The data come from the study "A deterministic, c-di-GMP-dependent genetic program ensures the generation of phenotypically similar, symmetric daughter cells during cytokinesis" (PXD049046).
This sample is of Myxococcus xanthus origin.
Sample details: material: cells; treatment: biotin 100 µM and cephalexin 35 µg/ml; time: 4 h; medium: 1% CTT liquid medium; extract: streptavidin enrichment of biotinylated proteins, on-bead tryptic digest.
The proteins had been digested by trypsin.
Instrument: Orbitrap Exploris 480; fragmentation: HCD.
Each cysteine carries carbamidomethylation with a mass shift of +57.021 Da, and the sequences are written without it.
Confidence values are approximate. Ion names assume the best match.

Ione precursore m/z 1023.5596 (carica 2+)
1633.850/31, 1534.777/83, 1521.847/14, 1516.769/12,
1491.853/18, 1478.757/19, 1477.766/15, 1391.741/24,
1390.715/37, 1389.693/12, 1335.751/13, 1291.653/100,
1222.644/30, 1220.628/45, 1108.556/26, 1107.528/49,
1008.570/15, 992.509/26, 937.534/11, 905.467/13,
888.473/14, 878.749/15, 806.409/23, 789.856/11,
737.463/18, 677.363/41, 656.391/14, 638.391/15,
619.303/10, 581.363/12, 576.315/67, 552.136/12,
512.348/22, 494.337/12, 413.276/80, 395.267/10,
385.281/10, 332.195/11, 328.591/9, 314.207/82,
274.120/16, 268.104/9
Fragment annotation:
332.195,y3 +GQK
576.315,y5 +PF
677.363,y6 +T
806.409,y7 +E
905.467,y8 +V
992.509,y9 +S
1107.528,y10 +D
1220.628,y11 +L
1291.653,y12 +A
1390.715,y13 +V
1477.766,y14 +S
1534.777,y15 +G
1633.850,y16 +V
314.207,b3 +SLL
413.276,b4 +V
512.348,b5 +V
656.391,b7 +GS
1516.769,y15-H2O
395.267,b4-H2O
494.337,b5-H2O
638.391,b7-H2O
737.463,b8-H2O
385.281,a4
Possible identities:
1. SLLVVGSVALDSVETPFGQK	0.99
Mods: none | Calculated mass: 2045.1045 Da | Precursor mass error: +0.1 ppm | Share of listed intensity explained: 74% | Bonds covered: 14 of 19 | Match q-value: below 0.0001